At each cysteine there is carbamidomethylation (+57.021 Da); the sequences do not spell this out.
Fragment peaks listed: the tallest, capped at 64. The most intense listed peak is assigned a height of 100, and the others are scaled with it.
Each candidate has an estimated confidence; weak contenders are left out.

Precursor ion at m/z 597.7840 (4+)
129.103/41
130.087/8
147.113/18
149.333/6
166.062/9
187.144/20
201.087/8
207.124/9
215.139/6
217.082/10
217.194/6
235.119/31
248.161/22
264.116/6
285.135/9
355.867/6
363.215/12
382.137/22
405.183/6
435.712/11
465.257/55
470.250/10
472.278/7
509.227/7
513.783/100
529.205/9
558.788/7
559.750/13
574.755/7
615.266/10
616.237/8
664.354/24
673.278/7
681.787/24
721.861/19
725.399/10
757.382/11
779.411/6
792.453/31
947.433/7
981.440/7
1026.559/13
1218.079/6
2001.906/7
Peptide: DEHFSKMAAETDPHKSSEITK (very strong, 99%)
Modified residues: none
Formula: C101H158N28O37S
Precursor mass error: +0.2 ppm
Explained intensity: 81%
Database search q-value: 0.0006
Neutral mass: 2387.107 Da
Identified fragments: y_1-H2O 129.103 | y_1-NH3 130.087 | y_1 147.113 | int IT-CO 187.144 | int AE 201.087 | int PH-CO 207.124 | int IT 215.139 | a_2 217.082 | int PH 235.119 | y_2 248.161 | int HF 285.135 | int PHK 363.215 | b_3 382.137 | y_8^2 465.257 | y_4-H2O 472.278 | b_9^2 509.227 | y_9^2 513.783 | b_4 529.205 | b_11-H2O^2 615.266 | b_5 616.237 | y_6 664.354 | b_12-NH3^2 673.278 | b_12^2 681.787 | y_13^2 721.861 | y_14^2 757.382 | y_7 792.453 | y_9 1026.559

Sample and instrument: Enzymatic digestion was performed using Asp-N. For these measurements the instrument was Orbitrap Exploris 480 and fragmentation was done by HCD.